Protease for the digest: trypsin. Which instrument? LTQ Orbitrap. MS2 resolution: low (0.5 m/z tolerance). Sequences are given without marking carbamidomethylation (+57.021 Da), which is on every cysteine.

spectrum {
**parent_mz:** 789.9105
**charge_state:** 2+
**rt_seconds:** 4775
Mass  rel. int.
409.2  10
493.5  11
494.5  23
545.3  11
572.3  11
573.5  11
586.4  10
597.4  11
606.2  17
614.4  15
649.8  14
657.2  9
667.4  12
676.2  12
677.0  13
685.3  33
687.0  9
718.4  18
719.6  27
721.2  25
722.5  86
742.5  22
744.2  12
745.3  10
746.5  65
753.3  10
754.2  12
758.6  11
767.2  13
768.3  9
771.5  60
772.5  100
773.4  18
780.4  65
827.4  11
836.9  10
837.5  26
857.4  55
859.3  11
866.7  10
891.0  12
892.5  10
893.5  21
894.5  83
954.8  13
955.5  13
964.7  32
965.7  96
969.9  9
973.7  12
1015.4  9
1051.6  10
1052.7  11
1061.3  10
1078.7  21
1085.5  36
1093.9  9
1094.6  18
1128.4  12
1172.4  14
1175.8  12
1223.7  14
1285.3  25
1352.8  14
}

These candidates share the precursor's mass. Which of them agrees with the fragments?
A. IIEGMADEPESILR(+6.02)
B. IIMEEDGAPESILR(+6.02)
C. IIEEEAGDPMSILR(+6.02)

Option C.

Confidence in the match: secure, 99%
Peak labels:
494.5 → y(4)
722.5 → y(6) +PM
837.5 → y(7) +D
894.5 → y(8) +G
965.7 → y(9) +A
1094.6 → y(10) +E
1223.7 → y(11) +E
1352.8 → y(12) +E
677.0 → y(12)^2
614.4 → b(5)
685.3 → b(6) +A
742.5 → b(7) +G
857.4 → b(8) +D
1085.5 → b(10) +PM
1172.4 → b(11) +S
667.4 → b(6)-18
586.4 → a(5)